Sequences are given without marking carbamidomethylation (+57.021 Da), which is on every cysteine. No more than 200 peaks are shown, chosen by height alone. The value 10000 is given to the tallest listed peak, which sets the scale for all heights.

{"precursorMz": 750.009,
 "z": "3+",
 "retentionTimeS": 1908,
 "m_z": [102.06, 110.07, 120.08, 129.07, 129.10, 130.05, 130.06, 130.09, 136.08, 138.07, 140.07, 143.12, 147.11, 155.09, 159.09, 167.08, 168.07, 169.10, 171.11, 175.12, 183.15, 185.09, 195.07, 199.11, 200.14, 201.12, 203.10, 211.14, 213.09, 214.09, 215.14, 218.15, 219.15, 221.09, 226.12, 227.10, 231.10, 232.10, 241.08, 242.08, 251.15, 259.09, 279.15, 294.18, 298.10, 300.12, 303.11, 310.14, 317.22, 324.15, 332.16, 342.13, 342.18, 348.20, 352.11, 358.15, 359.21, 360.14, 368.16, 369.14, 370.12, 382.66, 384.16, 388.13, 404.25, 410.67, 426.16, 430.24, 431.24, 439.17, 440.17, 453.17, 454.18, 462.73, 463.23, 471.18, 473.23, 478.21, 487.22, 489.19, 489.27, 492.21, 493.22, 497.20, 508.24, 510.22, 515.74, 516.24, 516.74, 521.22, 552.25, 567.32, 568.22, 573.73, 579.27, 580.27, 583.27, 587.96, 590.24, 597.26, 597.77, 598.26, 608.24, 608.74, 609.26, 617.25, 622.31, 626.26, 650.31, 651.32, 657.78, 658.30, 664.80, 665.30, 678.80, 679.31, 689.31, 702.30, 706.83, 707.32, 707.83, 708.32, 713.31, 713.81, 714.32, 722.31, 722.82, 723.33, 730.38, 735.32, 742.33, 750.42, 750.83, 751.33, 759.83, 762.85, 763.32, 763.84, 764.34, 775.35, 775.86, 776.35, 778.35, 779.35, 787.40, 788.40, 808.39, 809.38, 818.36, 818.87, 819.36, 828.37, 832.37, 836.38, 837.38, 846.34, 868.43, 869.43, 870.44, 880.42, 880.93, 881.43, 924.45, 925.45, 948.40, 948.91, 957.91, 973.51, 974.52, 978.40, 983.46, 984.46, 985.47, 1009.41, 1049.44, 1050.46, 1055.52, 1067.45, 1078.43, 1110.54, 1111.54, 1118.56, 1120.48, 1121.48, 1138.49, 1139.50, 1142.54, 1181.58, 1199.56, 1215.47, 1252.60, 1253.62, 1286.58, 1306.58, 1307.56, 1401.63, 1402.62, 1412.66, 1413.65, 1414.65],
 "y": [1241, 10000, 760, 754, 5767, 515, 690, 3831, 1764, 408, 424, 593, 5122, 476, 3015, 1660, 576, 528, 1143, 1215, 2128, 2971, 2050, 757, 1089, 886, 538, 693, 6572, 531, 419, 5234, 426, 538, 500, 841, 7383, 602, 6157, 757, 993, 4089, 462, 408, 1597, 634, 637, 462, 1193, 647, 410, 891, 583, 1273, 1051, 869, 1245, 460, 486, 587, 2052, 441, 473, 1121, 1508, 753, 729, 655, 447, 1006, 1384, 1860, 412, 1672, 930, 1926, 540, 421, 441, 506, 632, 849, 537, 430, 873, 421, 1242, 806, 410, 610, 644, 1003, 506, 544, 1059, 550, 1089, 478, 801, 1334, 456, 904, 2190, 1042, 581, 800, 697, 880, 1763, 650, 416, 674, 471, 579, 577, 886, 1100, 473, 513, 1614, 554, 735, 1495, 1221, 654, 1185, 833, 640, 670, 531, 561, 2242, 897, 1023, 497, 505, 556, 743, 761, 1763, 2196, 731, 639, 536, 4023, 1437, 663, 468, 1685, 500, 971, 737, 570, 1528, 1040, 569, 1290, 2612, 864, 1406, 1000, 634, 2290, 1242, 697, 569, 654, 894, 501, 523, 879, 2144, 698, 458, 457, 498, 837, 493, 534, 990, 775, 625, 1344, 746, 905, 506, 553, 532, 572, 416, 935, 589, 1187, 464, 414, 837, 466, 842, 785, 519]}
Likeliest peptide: EEETPLHCAAWHGYYSVAK (near certain, 99%)
Modified residues: only the fixed ones | Chemical formula: C101H142N26O31S | Intensity explained: 53% | Neutral mass: 2247.005 Da | Order taken from the database: P5-L6
Peak assignments: y1 +K 147.11 | y2 +A 218.15 | y3 +V 317.22 | y4 +S 404.25 | y5 +Y 567.32 | y6 +Y 730.38 | y7 +G 787.40 | y8 +H 924.45 | y8^2+ 462.73 | y9 +W 1110.54 | y10 +A 1181.58 | y11 +A 1252.60 | y12^2+ +C 706.83 | y13^2+ +H 775.35 | y15^2+ +PL 880.42 | b2 +EE 259.09 | b3 +E 388.13 | b4 +T 489.19 | b7 +PLH 836.38 | b9 +CA 1067.45 | b10 +A 1138.49 | b13^2+ +WHG 759.83 | y1-H2O 129.10 | y1-NH3 130.09 | y2-H2O 200.14 | y2-NH3 201.12 | b2-H2O 241.08 | b3-H2O 370.12 | b4-H2O 471.18 | b5-H2O 568.22 | b7-H2O 818.36 | b8-H2O 978.40 | b9-H2O 1049.44 | b10-H2O 1120.48 | b12-H2O^2+ 722.31 | a1 102.06 | a2 231.10 | a3 360.14 | int VA-CO 143.12 | int VA 171.11 | int PL-CO 183.15 | int TP 199.11 | int PL 211.14 | int GY 221.09 | int LH 251.15 | int HC 298.10 | int CAA 303.11 | int PLH 348.20 | int HGY 358.15 | int HCA 369.14 | int GYY 384.16 | int HCAA 440.17 | int PLHCA 579.27 | int PLHCAA 650.31 | Imm-H 110.07 | Imm-Y 136.08 | Imm-W 159.09 | y2 isotope 219.15 | a2 isotope 232.10 | b2-H2O isotope 242.08 | y8^2+ isotope 463.23 | int PLHCAA isotope 651.32 | b12-H2O^2+ isotope 722.82 | y13^2+ isotope 775.86 | y13^2+ 2nd isotope 776.35 | y7 isotope 788.40 | b7-H2O isotope 819.36 | b7 isotope 837.38 | y8 isotope 925.45 | y9 isotope 1111.54 | b10-H2O isotope 1121.48 | b10 isotope 1139.50

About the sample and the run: Recorded for this sample: run type: standard. Peptides were fragmented with HCD. Sample: chemically synthesised peptides.